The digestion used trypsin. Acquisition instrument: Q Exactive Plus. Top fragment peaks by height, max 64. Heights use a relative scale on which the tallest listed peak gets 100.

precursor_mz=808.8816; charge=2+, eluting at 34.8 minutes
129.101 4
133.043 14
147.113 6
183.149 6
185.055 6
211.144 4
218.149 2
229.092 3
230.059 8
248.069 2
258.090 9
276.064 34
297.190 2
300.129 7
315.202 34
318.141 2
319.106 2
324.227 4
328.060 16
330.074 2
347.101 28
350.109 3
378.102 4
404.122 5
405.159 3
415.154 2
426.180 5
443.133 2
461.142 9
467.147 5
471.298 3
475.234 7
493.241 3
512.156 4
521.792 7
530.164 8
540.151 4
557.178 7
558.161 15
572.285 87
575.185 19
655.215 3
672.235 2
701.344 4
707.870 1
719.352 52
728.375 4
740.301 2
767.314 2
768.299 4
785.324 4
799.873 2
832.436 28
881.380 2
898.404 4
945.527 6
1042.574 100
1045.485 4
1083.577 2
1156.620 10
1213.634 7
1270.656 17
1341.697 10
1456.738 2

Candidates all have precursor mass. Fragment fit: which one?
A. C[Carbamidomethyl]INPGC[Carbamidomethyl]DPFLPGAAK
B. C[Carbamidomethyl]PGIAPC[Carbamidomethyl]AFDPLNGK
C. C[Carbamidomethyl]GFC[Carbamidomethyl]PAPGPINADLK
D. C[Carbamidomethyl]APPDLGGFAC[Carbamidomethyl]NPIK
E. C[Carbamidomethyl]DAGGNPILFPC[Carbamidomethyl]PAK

C[Carbamidomethyl]DAGGNPILFPC[Carbamidomethyl]PAK, labeled E.

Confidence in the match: 99%
Peak annotations: 129.101 y1-H2O, 133.043 a1, 147.113 y1, 183.149 PI-CO internal, 211.144 PI internal, 218.149 y2, 229.092 GGN internal, 248.069 a2, 258.090 PC[Carbamidomethyl] internal, 276.064 b2, 297.190 y3-H2O, 300.129 AGGN internal, 315.202 y3, 319.106 a3, 324.227 PIL internal, 347.101 b3, 404.122 b4, 405.159 FPC[Carbamidomethyl] internal, 426.180 PC[Carbamidomethyl]PA internal, 443.133 b5-H2O, 461.142 b5, 471.298 PILF internal, 475.234 y4, 521.792 y9 2+, 557.178 b6-H2O, 558.161 b6-NH3, 572.285 y5, 575.185 b6, 655.215 b7-NH3, 672.235 b7, 719.352 y6, 728.375 PILFPC[Carbamidomethyl] internal, 767.314 b8-H2O, 768.299 b8-NH3, 785.324 b8, 799.873 p-H2O 2+, 832.436 y7, 881.380 b9-NH3, 898.404 b9, 945.527 y8, 1042.574 y9, 1045.485 b10, 1156.620 y10, 1213.634 y11, 1270.656 y12, 1341.697 y13, 1456.738 y14